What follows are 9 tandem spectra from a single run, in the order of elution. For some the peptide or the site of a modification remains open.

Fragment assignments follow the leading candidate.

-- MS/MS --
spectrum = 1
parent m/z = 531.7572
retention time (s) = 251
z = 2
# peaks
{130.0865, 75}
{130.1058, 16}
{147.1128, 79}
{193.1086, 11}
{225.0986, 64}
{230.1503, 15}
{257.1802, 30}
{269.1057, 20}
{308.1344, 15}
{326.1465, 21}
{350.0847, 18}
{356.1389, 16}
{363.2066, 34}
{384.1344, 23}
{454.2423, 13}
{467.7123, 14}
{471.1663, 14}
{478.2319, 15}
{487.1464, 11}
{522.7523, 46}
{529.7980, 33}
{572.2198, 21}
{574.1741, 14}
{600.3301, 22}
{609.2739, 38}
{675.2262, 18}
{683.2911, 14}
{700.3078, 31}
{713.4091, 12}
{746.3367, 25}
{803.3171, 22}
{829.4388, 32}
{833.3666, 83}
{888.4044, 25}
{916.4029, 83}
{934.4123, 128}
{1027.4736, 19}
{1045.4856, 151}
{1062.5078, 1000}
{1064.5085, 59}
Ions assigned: 147.1128 = y1+, 363.2066 = y3+, 478.2319 = y4+, 609.2739 = y5+, 746.3367 = y6+, 833.3666 = y7+, 934.4123 = y8+, 467.7123 = y8++, 230.1503 = b2+, 454.2423 = b4+, 700.3078 = b6+, 803.3171 = b7+, 916.4029 = b8+, 130.0865 = y1-NH3+, 888.4044 = a8+, 522.7523 = parent-H2O++, 1062.5078 = parent+, 308.1344 = internal-TSH-H2O, 326.1465 = internal-TSH, 350.0847 = internal-MDC, 356.1389 = internal-SHM, 384.1344 = internal-HMD, 471.1663 = internal-SHMD, 487.1464 = internal-HMDC
Call: KTSHMDCIK [99%]
Elemental formula: C43H75N13O14S2; Theoretical neutral mass: 1061.4998 Da; Bonds covered: 8 of 8; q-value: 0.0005; Protein: Serotransferrin (TF, Q29443); Observed mass: 1061.500 Da

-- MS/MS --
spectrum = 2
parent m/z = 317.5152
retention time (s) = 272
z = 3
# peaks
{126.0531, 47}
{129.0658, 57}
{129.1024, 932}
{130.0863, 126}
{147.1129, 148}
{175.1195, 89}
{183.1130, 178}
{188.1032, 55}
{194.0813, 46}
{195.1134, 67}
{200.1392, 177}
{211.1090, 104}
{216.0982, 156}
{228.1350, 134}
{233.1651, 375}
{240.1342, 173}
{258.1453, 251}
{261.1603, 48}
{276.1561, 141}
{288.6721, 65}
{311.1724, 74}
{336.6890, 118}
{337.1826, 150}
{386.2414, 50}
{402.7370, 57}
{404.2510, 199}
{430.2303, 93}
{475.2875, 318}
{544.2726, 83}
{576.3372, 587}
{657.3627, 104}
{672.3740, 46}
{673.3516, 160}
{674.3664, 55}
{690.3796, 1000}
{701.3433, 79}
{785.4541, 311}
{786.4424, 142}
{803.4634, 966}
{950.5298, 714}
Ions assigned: 147.1129 = y1+, 276.1561 = y2+, 404.2510 = y3+, 475.2875 = y4+, 576.3372 = y5+, 288.6721 = y5++, 690.3796 = y6+, 803.4634 = y7+, 261.1603 = b2+, 129.1024 = y1-H2O+, 130.0863 = y1-NH3+, 258.1453 = y2-H2O+, 386.2414 = y3-H2O+, 672.3740 = y6-H2O+, 673.3516 = y6-NH3+, 336.6890 = y6-H2O++, 337.1826 = y6-NH3++, 785.4541 = y7-H2O+, 786.4424 = y7-NH3+, 233.1651 = a2+, 950.5298 = parent+, 188.1032 = internal-NT-CO, 200.1392 = internal-AK, 216.0982 = internal-NT, 228.1350 = internal-LN, 430.2303 = internal-TAKE
Call: FLNTAKEK [99%]
Elemental formula: C43H71N11O13; Theoretical neutral mass: 949.5233 Da; Bonds covered: 7 of 7; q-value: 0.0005; Protein: Complement C3 (C3, Q2UVX4); Observed mass: 949.524 Da

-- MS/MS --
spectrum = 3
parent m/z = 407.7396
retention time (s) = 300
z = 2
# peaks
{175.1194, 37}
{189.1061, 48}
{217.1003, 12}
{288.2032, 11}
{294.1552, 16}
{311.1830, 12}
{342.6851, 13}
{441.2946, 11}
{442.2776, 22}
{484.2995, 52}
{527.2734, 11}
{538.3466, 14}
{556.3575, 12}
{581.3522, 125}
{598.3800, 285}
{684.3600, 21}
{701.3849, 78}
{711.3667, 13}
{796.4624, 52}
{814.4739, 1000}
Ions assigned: 175.1194 = y1+, 288.2032 = y2+, 598.3800 = y5+, 701.3849 = y6+, 217.1003 = b2+, 527.2734 = b5+, 484.2995 = y4-NH3+, 581.3522 = y5-NH3+, 684.3600 = y6-NH3+, 342.6851 = y6-NH3++, 189.1061 = a2+, 814.4739 = parent+, 311.1830 = internal-PGR
Call: LCPGRIR [99%]
Elemental formula: C34H63N13O8S; Theoretical neutral mass: 813.4643 Da; Bonds covered: 4 of 6; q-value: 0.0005; Protein: Alpha-2-HS-glycoprotein (AHSG, P12763); Observed mass: 813.465 Da

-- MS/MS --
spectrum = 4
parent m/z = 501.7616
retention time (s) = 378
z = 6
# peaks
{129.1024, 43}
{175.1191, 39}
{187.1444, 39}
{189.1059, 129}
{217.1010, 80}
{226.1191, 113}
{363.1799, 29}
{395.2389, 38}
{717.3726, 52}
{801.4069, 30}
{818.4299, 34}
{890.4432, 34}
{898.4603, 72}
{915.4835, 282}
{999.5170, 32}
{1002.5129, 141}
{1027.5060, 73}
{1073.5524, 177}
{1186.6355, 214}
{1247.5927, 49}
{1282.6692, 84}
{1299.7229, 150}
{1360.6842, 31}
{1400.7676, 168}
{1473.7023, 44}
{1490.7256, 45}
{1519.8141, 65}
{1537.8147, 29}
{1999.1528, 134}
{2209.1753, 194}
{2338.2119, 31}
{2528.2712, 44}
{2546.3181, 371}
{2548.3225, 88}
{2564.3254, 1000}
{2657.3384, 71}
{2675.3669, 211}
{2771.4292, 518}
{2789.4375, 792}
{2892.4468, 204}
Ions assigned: 175.1191 = y1+, 363.1799 = y3+, 818.4299 = y7+, 915.4835 = y8+, 1002.5129 = y9+, 1073.5524 = y10+, 1186.6355 = y11+, 1299.7229 = y12+, 1400.7676 = y13+, 1537.8147 = y14+, 2209.1753 = y19+, 2338.2119 = y20+, 2564.3254 = y22+, 1282.6692 = y22++, 2789.4375 = y24+, 2892.4468 = y25+, 217.1010 = b2+, 801.4069 = y7-NH3+, 898.4603 = y8-NH3+, 1519.8141 = y14-H2O+, 2546.3181 = y22-H2O+, 2675.3669 = y23-NH3+, 2771.4292 = y24-H2O+, 189.1059 = a2+, 226.1191 = internal-PQ
Call: ICPQPEEHRIQHHTLLASPVRAEMGR [99%]
Elemental formula: C128H209N43O37S2; Theoretical neutral mass: 3004.5236 Da; Bonds covered: 15 of 25; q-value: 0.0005; Protein: Alpha-2-macroglobulin (A2M, Q7SIH1); Observed mass: 3004.526 Da

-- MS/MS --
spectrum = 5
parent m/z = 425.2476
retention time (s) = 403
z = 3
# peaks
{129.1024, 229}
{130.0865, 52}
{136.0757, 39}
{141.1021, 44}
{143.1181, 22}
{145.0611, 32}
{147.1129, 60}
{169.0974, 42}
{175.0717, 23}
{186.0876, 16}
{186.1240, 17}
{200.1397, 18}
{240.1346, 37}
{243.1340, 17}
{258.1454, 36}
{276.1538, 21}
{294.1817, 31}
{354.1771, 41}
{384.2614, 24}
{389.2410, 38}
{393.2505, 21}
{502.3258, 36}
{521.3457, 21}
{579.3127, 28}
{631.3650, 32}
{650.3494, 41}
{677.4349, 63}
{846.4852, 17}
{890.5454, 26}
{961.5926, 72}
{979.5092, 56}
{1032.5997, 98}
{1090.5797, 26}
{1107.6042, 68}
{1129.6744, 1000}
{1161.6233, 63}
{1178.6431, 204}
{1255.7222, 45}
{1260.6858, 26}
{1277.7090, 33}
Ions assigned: 147.1129 = y1+, 294.1817 = y2+, 393.2505 = y3+, 521.3457 = y4+, 677.4349 = y6+, 890.5454 = y8+, 961.5926 = y9+, 1129.6744 = y11+, 145.0611 = b2+, 129.1024 = y1-H2O+, 130.0865 = y1-NH3+, 141.1021 = internal-PA-CO, 169.0974 = internal-PA, 186.0876 = internal-AN, 240.1346 = internal-PAA, 354.1771 = internal-PAAN, 384.2614 = internal-VGVK
Call: GSPAANVGVKVFK [99%]
Elemental formula: C58H96N16O16; Theoretical neutral mass: 1272.7190 Da; Bonds covered: 8 of 12; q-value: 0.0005; Protein: Transthyretin (TTR, O46375); Observed mass: 1272.721 Da

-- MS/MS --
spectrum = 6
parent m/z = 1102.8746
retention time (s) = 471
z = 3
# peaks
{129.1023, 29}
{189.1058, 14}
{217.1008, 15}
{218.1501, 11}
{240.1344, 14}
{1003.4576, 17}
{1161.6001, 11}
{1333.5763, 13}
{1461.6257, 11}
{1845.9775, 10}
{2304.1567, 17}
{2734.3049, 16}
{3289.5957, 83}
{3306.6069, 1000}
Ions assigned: 218.1501 = y2+, 1003.4576 = y9+, 1333.5763 = y12+, 1461.6257 = y13+, 2734.3049 = y25+, 217.1008 = b2+, 1161.6001 = b11+, 1845.9775 = b17+, 2304.1567 = b21+, 129.1023 = y1-H2O+, 189.1058 = a2+, 3306.6069 = parent+
Call: CLVEKGDVAFVKDQTVIQNTDGNNNEAWAK [60%]
Observed mass: 3305.602 Da

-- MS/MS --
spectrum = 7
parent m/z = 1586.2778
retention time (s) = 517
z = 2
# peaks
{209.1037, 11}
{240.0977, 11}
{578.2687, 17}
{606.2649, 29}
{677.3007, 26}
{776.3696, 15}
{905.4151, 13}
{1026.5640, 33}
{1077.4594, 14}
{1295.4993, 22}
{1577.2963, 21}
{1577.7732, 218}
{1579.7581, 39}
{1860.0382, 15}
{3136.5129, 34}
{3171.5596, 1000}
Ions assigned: 1026.5640 = y9+, 1860.0382 = y16+, 240.0977 = b2-NH3+, 606.2649 = b5-NH3+, 677.3007 = b6-NH3+, 776.3696 = b7-NH3+, 905.4151 = b8-NH3+, 1077.4594 = b10-NH3+, 1295.4993 = b12-NH3+, 1577.2963 = parent-H2O++, 1577.7732 = parent-NH3++, 3171.5596 = parent+
Call: QQTQHAVEGDCDIHVLKQDGQFSVLFTK [60%]
Observed mass: 3170.541 Da

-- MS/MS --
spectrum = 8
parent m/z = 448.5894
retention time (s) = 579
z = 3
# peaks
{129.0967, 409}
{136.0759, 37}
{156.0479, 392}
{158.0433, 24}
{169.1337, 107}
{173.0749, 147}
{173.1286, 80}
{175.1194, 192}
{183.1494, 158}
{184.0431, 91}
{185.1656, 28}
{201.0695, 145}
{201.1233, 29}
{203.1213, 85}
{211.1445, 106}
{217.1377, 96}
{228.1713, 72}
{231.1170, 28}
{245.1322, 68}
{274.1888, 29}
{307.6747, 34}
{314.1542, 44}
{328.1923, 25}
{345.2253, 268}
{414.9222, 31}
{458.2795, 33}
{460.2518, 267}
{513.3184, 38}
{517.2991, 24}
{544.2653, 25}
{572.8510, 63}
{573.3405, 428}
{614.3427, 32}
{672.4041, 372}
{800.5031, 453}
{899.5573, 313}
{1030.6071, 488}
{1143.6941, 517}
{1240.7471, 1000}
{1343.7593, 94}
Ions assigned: 175.1194 = y1+, 274.1888 = y2+, 345.2253 = y3+, 460.2518 = y4+, 573.3405 = y5+, 672.4041 = y6+, 800.5031 = y7+, 1030.6071 = y9+, 1143.6941 = y10+, 1240.7471 = y11+, 201.0695 = b2+, 314.1542 = b3+, 544.2653 = b5+, 173.0749 = a2+, 1343.7593 = parent+, 183.1494 = internal-PL-CO, 203.1213 = internal-MV-CO, 211.1445 = internal-PL, 217.1377 = internal-LM-CO, 228.1713 = internal-VK, 231.1170 = internal-MV, 245.1322 = internal-LM, 458.2795 = internal-MVKV
Call: CPLMVKVLDAVR [99%]
Elemental formula: C59H106N16O15S2; Theoretical neutral mass: 1342.7465 Da; Bonds covered: 10 of 11; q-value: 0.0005; Observed mass: 1342.746 Da

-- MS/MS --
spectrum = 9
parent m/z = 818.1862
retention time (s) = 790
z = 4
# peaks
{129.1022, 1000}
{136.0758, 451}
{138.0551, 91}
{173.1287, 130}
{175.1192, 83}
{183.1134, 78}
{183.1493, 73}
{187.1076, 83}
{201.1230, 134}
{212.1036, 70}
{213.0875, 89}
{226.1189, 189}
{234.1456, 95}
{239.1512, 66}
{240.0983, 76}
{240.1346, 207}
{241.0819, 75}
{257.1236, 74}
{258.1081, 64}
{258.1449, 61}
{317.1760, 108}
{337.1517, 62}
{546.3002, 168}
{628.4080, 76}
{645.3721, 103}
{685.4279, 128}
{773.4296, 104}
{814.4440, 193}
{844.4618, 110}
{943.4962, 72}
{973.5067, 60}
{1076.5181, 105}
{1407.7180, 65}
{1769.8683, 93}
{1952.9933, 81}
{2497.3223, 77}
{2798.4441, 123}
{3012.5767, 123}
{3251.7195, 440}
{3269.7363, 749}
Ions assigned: 175.1192 = y1+, 546.3002 = y5+, 645.3721 = y6+, 773.4296 = y7+, 844.4618 = y8+, 973.5067 = y9+, 1076.5181 = y10+, 1769.8683 = y16+, 2798.4441 = y26+, 3012.5767 = y28+, 258.1449 = b2+, 2497.3223 = b23+, 240.1346 = b2-H2O+, 3269.7363 = parent+
Call: EKDVSLTAFVLIALHEAKDICEAQVNSLGR [90%]
Elemental formula: C143H237N39O46S; Theoretical neutral mass: 3268.7126 Da; Bonds covered: 10 of 29; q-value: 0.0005; Protein: Complement C3 (C3, Q2UVX4); Observed mass: 3268.716 Da

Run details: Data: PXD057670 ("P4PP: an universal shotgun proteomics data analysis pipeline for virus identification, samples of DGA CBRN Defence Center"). Digestion was done with trypsin. MS used: Q Exactive.